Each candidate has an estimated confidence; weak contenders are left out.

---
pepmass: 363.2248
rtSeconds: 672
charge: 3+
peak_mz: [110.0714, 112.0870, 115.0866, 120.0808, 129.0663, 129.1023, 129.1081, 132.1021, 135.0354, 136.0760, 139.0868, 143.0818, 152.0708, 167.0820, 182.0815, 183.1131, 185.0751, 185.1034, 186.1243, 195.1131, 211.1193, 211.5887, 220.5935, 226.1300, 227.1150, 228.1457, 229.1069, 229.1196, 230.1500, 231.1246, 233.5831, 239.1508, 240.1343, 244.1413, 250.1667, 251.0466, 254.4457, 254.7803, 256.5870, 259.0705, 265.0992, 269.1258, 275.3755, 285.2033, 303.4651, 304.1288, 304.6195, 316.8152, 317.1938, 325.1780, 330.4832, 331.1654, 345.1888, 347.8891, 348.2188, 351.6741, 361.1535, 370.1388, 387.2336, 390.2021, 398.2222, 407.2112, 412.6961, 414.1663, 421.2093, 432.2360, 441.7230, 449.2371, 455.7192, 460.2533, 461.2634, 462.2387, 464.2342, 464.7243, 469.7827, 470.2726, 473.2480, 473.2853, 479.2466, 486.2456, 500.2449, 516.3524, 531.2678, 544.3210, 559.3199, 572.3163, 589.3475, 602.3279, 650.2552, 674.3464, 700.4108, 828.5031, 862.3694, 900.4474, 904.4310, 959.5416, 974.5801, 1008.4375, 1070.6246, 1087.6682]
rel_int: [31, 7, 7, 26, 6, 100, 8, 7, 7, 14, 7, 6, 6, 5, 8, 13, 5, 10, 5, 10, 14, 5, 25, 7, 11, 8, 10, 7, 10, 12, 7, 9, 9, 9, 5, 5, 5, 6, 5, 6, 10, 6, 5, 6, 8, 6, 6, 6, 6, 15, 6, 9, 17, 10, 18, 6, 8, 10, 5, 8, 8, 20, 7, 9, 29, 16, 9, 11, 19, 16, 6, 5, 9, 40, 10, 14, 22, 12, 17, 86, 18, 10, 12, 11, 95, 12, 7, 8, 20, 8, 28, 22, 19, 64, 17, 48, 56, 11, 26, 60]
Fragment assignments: 132.1021 y1 +L | 516.3524 y4 +KKQ | 244.1413 b2 +RS | 345.1888 b3 +T | 473.2480 b4 +Q | 572.3163 b5 +V | 700.4108 b6 +K | 828.5031 b7 +K | 250.1667 y4-NH3^2+ | 226.1300 b2-H2O | 227.1150 b2-NH3 | 469.7827 b8-H2O^2+ | 470.2726 b8-NH3^2+ | 317.1938 a3 | 544.3210 a5 | 112.0870 imm. R-NH3
Peptide candidates:
* RSTQVKKQL (0.90)
Modified residues: none | Calculated monoisotopic mass: 1086.6509 Da | Error: +1.5 ppm | Matched intensity: 13% | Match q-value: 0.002 | From protein: Zinc finger protein 292 (ZNF292, O60281) | Protein positions: 2001-2009 | Observed mass: 1086.653 Da

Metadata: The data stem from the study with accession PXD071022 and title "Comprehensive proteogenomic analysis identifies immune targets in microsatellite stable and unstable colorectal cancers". The sample was obtained from Homo sapiens. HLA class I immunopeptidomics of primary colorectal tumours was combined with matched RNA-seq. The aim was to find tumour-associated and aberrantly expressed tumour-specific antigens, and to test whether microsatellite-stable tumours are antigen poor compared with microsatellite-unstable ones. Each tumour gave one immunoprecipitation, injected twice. Experimental condition: material: primary tumor tissue (colon); clinical group: colorectal adenocarcinoma; extract: HLA class I peptides (W6/32 immunoprecipitation). A protease was not used on the sample before the peptides were measured. Analysis was carried out on Orbitrap Ascend.